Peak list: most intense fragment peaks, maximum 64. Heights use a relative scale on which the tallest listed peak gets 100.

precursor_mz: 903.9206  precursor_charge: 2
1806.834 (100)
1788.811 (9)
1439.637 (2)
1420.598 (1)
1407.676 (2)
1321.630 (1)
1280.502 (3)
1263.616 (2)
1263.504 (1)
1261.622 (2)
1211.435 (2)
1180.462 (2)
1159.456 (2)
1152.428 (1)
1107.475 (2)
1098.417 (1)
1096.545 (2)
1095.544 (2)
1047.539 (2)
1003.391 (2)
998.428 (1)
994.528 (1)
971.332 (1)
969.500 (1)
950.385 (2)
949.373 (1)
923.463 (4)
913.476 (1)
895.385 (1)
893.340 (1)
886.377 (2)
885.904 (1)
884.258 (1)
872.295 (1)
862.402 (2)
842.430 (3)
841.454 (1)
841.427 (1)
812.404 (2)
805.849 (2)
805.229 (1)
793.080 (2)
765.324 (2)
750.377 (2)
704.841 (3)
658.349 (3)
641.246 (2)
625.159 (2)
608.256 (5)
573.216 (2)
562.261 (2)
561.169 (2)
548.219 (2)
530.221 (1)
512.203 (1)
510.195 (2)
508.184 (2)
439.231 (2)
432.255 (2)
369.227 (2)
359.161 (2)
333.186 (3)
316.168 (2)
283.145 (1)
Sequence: GPGAGGDEATAGGGSAPQPPR 0.90
Modified residues: none; Chemical formula: C73H115N25O29; Mass error: -1.4 ppm; Intensity explained: 52%; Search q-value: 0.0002; From protein: Insulin receptor substrate 2 (IRS2, Q9Y4H2); Residues: 52-72; Neutral mass: 1805.827 Da; Order taken from the database: G1-A4, G5-D7, T10-A11, G14-Q18, P19-R21
Fragment annotation:
1806.834 (100) = precursor+
1788.811 (9) = ?
1439.637 (2) = ?
1420.598 (1) = b18-H2O+
1407.676 (2) = ?
1321.630 (1) = ?
1280.502 (3) = ?
1263.616 (2) = ?
1263.504 (1) = ?
1261.622 (2) = ?
1211.435 (2) = ?
1180.462 (2) = ?
1159.456 (2) = ?
1152.428 (1) = ?
1107.475 (2) = ?
1098.417 (1) = ?
1096.545 (2) = y12+ 13C
1095.544 (2) = y12+
1047.539 (2) = ?
1003.391 (2) = ?
998.428 (1) = b13+
994.528 (1) = ?
971.332 (1) = ?
969.500 (1) = ?
950.385 (2) = ?
949.373 (1) = ?
923.463 (4) = y10+
913.476 (1) = ?
895.385 (1) = precursor-NH3++
893.340 (1) = ?
886.377 (2) = ?
885.904 (1) = ?
884.258 (1) = ?
872.295 (1) = ?
862.402 (2) = ?
842.430 (3) = ?
841.454 (1) = ?
841.427 (1) = ?
812.404 (2) = ?
805.849 (2) = ?
805.229 (1) = ?
793.080 (2) = ?
765.324 (2) = ?
750.377 (2) = ?
704.841 (3) = ?
658.349 (3) = ?
641.246 (2) = b8+
625.159 (2) = ?
608.256 (5) = ?
573.216 (2) = ?
562.261 (2) = ?
561.169 (2) = ?
548.219 (2) = ?
530.221 (1) = ?
512.203 (1) = b7+
510.195 (2) = ?
508.184 (2) = ?
439.231 (2) = ?
432.255 (2) = ?
369.227 (2) = y3+
359.161 (2) = ?
333.186 (3) = ?
316.168 (2) = ?
283.145 (1) = b4+

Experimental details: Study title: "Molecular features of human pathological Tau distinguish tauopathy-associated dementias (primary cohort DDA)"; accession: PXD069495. Sample source (organism): Homo sapiens. Experimental condition: material: cerebral cortex; clinical group: chronic traumatic encephalopathy; extract: sarkosyl-insoluble fraction. Protein digestion was performed with trypsin. Source instrument: timsTOF Pro.